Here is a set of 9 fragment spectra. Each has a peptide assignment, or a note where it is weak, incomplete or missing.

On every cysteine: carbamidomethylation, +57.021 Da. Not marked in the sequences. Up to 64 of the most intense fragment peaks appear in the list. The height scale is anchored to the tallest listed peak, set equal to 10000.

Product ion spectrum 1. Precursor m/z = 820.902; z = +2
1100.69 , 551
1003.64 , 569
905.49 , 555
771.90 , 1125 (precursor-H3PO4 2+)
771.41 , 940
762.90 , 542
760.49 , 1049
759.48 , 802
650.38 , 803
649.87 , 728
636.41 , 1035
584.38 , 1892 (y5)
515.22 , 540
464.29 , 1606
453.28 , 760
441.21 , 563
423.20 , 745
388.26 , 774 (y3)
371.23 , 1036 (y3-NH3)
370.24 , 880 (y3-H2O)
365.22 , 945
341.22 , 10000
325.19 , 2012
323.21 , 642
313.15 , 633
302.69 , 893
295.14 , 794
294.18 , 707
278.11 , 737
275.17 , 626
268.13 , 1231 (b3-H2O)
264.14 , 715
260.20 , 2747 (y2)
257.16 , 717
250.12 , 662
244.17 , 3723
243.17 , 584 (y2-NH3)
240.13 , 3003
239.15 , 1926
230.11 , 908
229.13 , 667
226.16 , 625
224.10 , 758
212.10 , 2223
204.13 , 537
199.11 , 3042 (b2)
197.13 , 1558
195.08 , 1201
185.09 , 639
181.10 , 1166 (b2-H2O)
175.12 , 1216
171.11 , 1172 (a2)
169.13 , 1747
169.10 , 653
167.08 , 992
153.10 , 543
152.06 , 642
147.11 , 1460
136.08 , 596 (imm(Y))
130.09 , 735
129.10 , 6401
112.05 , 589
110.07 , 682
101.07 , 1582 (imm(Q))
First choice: TPSPTTYQT[Phospho]PVQKL
Estimated probability: 40%
Competing matches: TPS[Phospho]PTTYQTPVQKL (30%); TPSPTT[Phospho]YQTPVQKL (5%); another sequence or form (25%)
Precursor neutral mass: 1639.789 Da

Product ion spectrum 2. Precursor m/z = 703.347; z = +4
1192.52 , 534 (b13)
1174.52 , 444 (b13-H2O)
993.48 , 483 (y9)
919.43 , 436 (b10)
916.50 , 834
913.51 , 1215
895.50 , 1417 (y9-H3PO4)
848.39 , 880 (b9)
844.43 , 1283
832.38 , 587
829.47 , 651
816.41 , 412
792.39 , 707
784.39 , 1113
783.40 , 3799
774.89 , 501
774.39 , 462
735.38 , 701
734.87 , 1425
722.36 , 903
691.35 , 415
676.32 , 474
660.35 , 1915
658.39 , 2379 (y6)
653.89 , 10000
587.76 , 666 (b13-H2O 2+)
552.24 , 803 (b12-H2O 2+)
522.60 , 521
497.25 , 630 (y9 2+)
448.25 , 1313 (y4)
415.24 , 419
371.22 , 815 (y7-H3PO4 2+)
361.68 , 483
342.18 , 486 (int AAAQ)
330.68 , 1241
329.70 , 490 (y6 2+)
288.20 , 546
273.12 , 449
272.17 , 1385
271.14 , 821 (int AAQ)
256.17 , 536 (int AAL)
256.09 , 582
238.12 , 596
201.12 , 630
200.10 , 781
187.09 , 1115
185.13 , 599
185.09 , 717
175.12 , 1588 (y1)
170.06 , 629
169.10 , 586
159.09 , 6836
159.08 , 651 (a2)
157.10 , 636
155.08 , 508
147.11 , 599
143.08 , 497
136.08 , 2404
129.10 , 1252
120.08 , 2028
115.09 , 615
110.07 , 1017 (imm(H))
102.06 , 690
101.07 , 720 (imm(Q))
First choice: DAGDHPAALADSAVLAAAQAPGT[Phospho]PISVSR with an M+1 precursor
Estimated probability: 75%
Competing matches: DAGDHPAALADS[Phospho]AVLAAAQAPGTPISVSR with an M+1 precursor (10%)
Source protein: Cytohesin-2 (NCU08023, Q7SAL8) | Position in protein: 4-32 | Precursor neutral mass: 2809.359 Da (M+1 peak)

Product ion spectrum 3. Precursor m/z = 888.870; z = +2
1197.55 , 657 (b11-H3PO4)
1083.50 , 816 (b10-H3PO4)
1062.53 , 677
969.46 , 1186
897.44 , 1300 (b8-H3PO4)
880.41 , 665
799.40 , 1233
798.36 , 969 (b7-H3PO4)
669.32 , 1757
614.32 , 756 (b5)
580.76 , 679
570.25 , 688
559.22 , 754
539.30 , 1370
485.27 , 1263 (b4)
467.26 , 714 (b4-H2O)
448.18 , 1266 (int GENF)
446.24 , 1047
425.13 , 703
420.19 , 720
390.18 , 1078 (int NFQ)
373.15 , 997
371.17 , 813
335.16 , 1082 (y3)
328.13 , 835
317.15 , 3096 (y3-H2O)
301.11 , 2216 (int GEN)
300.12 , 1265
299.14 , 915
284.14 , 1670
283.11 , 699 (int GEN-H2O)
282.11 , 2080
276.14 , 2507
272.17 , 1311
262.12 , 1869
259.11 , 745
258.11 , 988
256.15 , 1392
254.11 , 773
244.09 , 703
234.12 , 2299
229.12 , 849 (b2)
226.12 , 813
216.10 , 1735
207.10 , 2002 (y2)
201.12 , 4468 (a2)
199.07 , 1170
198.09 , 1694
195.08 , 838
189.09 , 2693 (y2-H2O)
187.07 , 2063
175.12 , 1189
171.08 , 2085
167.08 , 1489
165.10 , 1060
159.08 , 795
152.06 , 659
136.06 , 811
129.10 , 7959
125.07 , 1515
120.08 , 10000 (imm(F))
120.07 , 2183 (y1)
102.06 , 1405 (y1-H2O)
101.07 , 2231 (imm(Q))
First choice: DIKQES[Phospho]DVGENFQST
Estimated probability: 99%
Molecular formula: C70H110N19O33P | Intensity explained: 42% | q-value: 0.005 | Source protein: MSP domain-containing protein (NCU08956, Q1K6L0) | Position in protein: 168-182 | Precursor neutral mass: 1775.725 Da | Peptide ends: one end was not made by the enzyme

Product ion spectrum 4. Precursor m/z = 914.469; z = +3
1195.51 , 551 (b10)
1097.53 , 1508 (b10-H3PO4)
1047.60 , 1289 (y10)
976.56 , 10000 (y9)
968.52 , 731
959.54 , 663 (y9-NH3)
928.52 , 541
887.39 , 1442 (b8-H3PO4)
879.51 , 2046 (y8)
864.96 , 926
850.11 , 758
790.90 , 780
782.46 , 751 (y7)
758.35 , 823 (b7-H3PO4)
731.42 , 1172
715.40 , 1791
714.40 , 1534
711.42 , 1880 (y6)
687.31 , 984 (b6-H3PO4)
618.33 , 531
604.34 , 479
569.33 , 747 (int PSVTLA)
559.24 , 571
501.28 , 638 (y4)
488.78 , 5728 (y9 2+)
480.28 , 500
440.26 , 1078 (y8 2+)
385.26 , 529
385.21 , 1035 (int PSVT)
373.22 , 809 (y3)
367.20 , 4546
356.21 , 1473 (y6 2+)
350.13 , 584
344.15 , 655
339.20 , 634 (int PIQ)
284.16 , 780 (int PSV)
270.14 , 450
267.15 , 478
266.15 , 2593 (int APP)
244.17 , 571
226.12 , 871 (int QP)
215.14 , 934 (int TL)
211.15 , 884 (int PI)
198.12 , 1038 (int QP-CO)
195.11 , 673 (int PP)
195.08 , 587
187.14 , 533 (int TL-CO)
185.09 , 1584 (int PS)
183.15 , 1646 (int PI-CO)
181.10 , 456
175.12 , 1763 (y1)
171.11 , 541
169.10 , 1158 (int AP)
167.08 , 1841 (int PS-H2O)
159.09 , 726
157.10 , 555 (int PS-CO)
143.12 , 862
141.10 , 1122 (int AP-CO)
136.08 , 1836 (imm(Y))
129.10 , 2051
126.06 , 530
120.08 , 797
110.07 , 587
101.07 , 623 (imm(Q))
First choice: YS[Phospho]PTQQAEPIPSVTLAPPAPIQPTR with an M+2 precursor
Estimated probability: 80%
Competing matches: YSPT[Phospho]QQAEPIPSVTLAPPAPIQPTR with an M+2 precursor (15%)
Source protein: Nrm1 (NCU04927, Q7S3U0) | Position in protein: 387-411 | Precursor neutral mass: 2740.385 Da (M+2 peak)

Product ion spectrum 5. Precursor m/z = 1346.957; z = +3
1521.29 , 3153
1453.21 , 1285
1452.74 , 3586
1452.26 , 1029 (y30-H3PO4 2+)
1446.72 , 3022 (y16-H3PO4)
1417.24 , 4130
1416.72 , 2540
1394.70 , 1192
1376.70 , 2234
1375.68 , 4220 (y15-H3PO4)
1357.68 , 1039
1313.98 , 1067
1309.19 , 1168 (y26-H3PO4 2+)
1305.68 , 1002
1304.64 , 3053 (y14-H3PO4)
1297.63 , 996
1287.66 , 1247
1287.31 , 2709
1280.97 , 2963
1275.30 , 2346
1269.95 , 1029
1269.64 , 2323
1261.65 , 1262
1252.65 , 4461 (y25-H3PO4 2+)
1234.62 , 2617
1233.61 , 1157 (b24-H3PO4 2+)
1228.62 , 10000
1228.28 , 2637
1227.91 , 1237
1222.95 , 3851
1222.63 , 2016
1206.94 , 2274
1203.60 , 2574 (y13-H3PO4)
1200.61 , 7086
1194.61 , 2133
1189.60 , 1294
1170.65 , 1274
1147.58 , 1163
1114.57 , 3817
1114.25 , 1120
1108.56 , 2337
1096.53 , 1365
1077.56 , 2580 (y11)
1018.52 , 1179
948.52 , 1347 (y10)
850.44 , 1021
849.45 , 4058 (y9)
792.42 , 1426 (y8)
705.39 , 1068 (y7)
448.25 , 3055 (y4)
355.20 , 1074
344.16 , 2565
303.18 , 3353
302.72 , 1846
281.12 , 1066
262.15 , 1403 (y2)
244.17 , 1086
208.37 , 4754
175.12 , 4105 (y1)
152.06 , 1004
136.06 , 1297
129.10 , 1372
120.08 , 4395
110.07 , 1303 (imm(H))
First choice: S[Phospho]ATPYGQNHAGSAIPRPVLETQHAATGS[Phospho]EVGSASVSVSR with an M+2 precursor
Estimated probability: 45%
Competing matches: SAT[Phospho]PYGQNHAGSAIPRPVLETQHAATGS[Phospho]EVGSASVSVSR with an M+2 precursor (40%); another sequence or form (15%)
Source protein: Mitochondrial ribosomal protein subunit S4 (NCU10311, A7UXE7) | Position in protein: 26-64 | Precursor neutral mass: 4037.849 Da (M+2 peak)

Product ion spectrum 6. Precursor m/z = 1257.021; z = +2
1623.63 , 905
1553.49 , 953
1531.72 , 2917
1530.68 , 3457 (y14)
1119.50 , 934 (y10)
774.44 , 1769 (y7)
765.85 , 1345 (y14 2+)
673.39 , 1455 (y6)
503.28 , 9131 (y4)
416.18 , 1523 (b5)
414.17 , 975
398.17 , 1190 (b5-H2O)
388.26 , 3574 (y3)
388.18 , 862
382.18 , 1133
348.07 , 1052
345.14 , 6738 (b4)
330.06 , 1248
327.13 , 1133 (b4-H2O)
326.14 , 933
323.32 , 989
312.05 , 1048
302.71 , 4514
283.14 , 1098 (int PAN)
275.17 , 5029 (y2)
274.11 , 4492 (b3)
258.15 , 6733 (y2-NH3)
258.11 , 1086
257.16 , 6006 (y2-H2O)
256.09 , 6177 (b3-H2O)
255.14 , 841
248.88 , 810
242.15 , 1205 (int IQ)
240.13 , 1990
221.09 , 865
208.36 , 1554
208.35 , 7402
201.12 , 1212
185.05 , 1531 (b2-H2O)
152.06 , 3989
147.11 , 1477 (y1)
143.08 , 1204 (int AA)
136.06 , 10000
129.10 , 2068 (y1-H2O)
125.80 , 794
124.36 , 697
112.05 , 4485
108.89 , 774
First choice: DSAAASNS[Phospho]PTPANEDDDTAVDIQK with an M+1 precursor
Estimated probability: 65%
Competing matches: DSAAASNSPT[Phospho]PANEDDDTAVDIQK with an M+1 precursor (15%); DSAAAS[Phospho]NSPTPANEDDDTAVDIQK with an M+1 precursor (5%)
Source protein: RRM domain-containing protein (NCU02286, Q7S583) | Position in protein: 273-296 | Precursor neutral mass: 2512.027 Da (M+1 peak)

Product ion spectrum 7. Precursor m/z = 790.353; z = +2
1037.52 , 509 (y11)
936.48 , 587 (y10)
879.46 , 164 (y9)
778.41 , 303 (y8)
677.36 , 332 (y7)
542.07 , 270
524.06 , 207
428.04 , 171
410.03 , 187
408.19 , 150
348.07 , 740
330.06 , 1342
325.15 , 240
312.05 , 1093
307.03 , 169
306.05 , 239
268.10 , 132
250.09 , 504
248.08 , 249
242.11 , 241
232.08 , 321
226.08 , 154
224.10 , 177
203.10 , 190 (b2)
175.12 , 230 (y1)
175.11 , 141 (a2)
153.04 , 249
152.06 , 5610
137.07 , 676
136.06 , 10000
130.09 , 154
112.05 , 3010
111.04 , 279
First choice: TTT[Phospho]GTTGTTGTTATAR with an M+1 precursor
Estimated probability: 45%
Competing matches: TTTGT[Phospho]TGTTGTTATAR with an M+1 precursor (40%); another sequence or form (15%)
Source protein: ELK domain-containing protein (NCU04826, Q7S6K9) | Position in protein: 100-115 | Precursor neutral mass: 1578.691 Da (M+1 peak)

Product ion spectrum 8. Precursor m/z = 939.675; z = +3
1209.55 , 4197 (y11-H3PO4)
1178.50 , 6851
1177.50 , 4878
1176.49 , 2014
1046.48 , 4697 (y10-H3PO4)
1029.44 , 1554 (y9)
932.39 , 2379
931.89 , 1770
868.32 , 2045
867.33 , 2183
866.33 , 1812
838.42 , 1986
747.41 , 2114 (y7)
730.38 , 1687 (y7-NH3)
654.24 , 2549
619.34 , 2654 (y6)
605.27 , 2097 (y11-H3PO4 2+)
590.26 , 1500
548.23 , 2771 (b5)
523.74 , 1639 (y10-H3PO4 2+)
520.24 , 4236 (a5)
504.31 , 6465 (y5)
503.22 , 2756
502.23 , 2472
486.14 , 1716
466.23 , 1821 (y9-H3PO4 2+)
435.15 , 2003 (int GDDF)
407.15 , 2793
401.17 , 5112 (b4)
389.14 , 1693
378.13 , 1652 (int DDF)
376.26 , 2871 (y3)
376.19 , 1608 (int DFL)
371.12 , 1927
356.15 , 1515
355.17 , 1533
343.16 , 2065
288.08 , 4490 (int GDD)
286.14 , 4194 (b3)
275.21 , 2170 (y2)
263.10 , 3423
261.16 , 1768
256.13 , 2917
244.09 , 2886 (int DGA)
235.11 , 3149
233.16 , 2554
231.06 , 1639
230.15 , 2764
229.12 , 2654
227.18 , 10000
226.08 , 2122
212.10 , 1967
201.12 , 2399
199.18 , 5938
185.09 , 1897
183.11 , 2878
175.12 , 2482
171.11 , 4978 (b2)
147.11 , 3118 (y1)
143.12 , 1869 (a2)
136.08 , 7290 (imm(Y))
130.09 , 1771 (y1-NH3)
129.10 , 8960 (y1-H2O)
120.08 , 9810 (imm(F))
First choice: LGDDFLGT[Phospho]DDDS[Phospho]VYDS[Phospho]DQDGATKK
Estimated probability: 90%
Molecular formula: C107H164N27O56P3 | Intensity explained: 50% | Source protein: Nucleolar protein 2 (NCU02511, Q7SHV1) | Position in protein: 154-177 | Precursor neutral mass: 2816.003 Da

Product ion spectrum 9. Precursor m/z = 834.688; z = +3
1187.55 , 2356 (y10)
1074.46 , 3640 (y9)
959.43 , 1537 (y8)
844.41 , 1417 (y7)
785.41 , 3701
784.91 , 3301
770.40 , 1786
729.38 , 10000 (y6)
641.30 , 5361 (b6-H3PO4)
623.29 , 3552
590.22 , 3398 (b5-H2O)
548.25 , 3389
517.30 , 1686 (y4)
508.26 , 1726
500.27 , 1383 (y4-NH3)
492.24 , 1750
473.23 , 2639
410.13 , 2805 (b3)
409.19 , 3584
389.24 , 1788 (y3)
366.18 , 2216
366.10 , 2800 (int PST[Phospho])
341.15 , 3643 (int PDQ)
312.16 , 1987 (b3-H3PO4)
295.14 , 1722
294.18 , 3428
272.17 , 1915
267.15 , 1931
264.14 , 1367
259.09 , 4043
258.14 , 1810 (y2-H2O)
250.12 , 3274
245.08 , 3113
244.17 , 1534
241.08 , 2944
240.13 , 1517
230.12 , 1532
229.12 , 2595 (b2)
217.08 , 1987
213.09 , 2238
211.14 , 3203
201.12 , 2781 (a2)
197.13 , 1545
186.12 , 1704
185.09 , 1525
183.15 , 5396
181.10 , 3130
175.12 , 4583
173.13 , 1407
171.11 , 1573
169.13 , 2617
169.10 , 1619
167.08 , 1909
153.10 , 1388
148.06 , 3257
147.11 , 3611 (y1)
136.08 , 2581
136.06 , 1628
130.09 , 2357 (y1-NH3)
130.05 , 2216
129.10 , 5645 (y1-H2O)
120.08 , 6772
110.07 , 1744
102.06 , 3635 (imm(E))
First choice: LDT[Phospho]PTMPST[Phospho]PLLDDDPDQLEK with an M+1 precursor
Estimated probability: 65%
Competing matches: LDT[Phospho]PTMPS[Phospho]TPLLDDDPDQLEK with an M+1 precursor (30%)
Source protein: Protein transporter sec72 (NCU07658, Q7SAX4) | Position in protein: 616-636 | Precursor neutral mass: 2501.042 Da (M+1 peak)

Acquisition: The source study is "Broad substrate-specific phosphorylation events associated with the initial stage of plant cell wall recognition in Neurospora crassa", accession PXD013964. The sample under study is from Neurospora crassa. Protease: trypsin. Run on Q Exactive.